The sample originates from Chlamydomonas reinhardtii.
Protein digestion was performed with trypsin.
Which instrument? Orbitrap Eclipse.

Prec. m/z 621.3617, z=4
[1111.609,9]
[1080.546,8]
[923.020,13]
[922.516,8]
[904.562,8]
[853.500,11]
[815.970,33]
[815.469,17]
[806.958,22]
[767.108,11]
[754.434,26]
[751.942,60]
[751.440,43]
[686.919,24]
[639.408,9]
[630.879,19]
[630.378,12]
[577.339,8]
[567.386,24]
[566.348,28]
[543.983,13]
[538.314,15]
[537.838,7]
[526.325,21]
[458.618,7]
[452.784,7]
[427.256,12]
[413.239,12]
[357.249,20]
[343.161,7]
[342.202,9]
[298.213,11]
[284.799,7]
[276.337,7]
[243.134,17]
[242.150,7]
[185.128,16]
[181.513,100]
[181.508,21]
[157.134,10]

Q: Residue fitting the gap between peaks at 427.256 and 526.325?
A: Subtraction gives 99.069, which matches the residue mass of valine (V) (99.068).

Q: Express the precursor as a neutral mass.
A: The calculation (m/z − 1.00728) × 4 returns 2481.418 Da.

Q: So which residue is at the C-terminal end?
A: Lysine (K)

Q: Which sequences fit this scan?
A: {"LALEVLDVQELQGVAHSIPLPIK": "secure"}

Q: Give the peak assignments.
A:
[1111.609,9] none
[1080.546,8] none
[923.020,13] y17++ 13C
[922.516,8] y17++
[904.562,8] y8
[853.500,11] b8
[815.970,33] none
[815.469,17] y15++
[806.958,22] y15-NH3++
[767.108,11] none
[754.434,26] b7
[751.942,60] y14++ 13C
[751.440,43] y14++
[686.919,24] y13++
[639.408,9] b6
[630.879,19] none
[630.378,12] y12++
[577.339,8] none
[567.386,24] y5
[566.348,28] y11++
[543.983,13] y15+++
[538.314,15] none
[537.838,7] y10++
[526.325,21] b5
[458.618,7] none
[452.784,7] y8++
[427.256,12] b4
[413.239,12] internal ALEV
[357.249,20] y3
[343.161,7] internal DVQ
[342.202,9] internal LEV
[298.213,11] b3
[284.799,7] none
[276.337,7] none
[243.134,17] internal LE
[242.150,7] internal LQ
[185.128,16] b2
[181.513,100] none
[181.508,21] none
[157.134,10] a2

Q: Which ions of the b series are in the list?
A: b2, b3, b4, b5, b6, b7 and b8.

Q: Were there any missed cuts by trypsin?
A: No.

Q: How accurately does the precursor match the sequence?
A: Since the calculated m/z is 621.3624, the error works out to -1.2 ppm.